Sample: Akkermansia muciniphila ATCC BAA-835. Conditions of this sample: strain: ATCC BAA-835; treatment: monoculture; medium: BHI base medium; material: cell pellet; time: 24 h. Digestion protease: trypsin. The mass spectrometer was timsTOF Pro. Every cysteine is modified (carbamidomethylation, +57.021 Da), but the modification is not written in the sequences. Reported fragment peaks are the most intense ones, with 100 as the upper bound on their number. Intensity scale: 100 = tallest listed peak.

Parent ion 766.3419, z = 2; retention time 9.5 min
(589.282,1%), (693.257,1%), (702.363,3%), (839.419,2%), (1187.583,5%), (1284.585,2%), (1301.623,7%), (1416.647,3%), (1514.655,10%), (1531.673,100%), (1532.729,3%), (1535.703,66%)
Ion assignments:
| m/z | ion |
|---|---|
| 589.282 | y4 |
| 693.257 | b6 |
| 702.363 | y5 |
| 839.419 | y6 |
| 1187.583 | y9 |
| 1284.585 | y10-NH3 |
| 1301.623 | y10 |
| 1416.647 | y11 |
| 1531.673 | prec |
Hits:
  DDNPNHHLWNNR - highly likely
Chemical formula: C64H90N24O21
Precursor error: -1.3 ppm
Matched intensity: 61%
Bonds covered: 6 of 11
Protein: Uncharacterized protein (Amuc_1188, B2URC8)
Taxon: Akkermansia muciniphila
Observed mass: 1530.669 Da
Specificity: one end was not made by the enzyme
Residues whose order the peaks leave open: P4-H6, W9-R12